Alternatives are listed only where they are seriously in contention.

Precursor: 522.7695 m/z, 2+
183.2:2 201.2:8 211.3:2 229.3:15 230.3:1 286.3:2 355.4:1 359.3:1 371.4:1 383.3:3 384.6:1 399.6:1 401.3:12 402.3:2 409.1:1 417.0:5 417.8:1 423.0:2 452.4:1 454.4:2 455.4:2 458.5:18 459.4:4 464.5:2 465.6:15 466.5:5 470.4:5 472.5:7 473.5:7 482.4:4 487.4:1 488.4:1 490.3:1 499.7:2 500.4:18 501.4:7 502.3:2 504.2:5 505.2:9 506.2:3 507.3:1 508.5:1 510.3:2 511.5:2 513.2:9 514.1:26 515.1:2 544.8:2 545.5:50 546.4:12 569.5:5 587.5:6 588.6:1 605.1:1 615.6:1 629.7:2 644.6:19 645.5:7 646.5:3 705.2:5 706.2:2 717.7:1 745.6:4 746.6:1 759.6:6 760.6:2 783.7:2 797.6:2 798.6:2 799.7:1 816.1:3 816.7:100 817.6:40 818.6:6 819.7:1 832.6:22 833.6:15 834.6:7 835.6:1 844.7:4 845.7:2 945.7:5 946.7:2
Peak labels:
* 458.5 = y_4
* 545.5 = y_5
* 644.6 = y_6
* 759.6 = y_7
* 816.7 = y_8
* 945.7 = y_9
* 473.5 = y_9^2
* 229.3 = b_2
* 401.3 = b_4
* 500.4 = b_5
* 587.5 = b_6
* 211.3 = b_2-18
* 383.3 = b_4-18
* 482.4 = b_5-18
* 569.5 = b_6-18
* 201.2 = a_2
* 472.5 = a_5
* 514.1 = precursor-18^2
* 402.3 = b_4+i
* 459.4 = y_4+i
* 501.4 = b_5+i
* 546.4 = y_5+i
* 588.6 = b_6+i
* 645.5 = y_6+i
* 760.6 = y_7+i
* 817.6 = y_8+i
* 946.7 = y_9+i
Plausible peptides:
1) VEGDVSPVSR - almost certain
Modifications: none
Molecular formula: C43H73N13O17
Calculated mass: 1043.5247 Da
Mass error: -0.3 ppm
Explained intensity: 68%
Backbone bonds with an ion: 6 of 9
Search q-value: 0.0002
Measured neutral mass: 1043.524 Da
Residues the ladder does not order: P7-R10

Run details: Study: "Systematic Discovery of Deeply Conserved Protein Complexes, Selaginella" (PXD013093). Sample organism: Selaginella moellendorffii. Experimental condition: run type: fraction series; material: green tissue; extract: native protein extract, size exclusion chromatography; fraction: SEC fraction 23. enzyme=trypsin. MS/MS acquired on Orbitrap Fusion Lumos. MS2 resolution: low (0.5 m/z tolerance).